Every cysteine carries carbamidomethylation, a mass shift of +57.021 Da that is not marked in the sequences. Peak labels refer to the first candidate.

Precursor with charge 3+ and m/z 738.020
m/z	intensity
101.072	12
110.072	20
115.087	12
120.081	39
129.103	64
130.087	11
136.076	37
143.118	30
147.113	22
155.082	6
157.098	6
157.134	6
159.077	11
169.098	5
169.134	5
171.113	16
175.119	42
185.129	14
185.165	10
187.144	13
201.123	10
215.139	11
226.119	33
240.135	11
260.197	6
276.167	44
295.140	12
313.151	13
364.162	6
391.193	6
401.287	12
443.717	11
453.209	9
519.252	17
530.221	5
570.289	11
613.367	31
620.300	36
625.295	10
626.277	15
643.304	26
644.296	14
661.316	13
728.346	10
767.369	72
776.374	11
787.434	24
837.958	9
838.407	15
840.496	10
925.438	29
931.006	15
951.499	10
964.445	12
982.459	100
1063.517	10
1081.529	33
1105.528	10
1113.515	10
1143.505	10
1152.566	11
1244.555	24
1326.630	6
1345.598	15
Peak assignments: 175.119 y1 +R, 276.167 y2 +T, 391.193 y3 +D, 519.252 y4 +Q, 620.300 y5 +T, 767.369 y6 +F, 838.407 y7 +A, 925.438 y8 +S, 982.459 y9 +G, 1081.529 y10 +V, 1152.566 y11 +A, 1326.630 y13 +SS, 776.374 y15++ +PQ, 661.316 b7, 964.445 y9-H2O, 1063.517 y10-H2O, 530.221 b6-H2O, 643.304 b7-H2O, 1113.515 b12-H2O, 129.103 internal VG-CO, 143.118 internal AV-CO, 157.098 internal VG, 159.077 internal GT, 171.113 internal AV, 187.144 internal TL-CO, 215.139 internal TL, 226.119 internal PQ, 295.140 internal PQS-H2O, 313.151 internal PQS, 570.289 internal PQSSAV, 101.072 Imm-Q, 120.081 Imm-F
Candidate peptides:
1) TSNSGTLPQSSAVGSAFTQDTR: 99%
Modified residues: none
Chemical formula: C90H146N28O37
Species: Homo sapiens
Neutral mass: 2211.038 Da

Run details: Sampled organism(s): Homo sapiens. Recorded for this sample: material: kidney tissue; method: LC-MS/MS, Q Exactive HF. The data were collected using HCD fragmentation.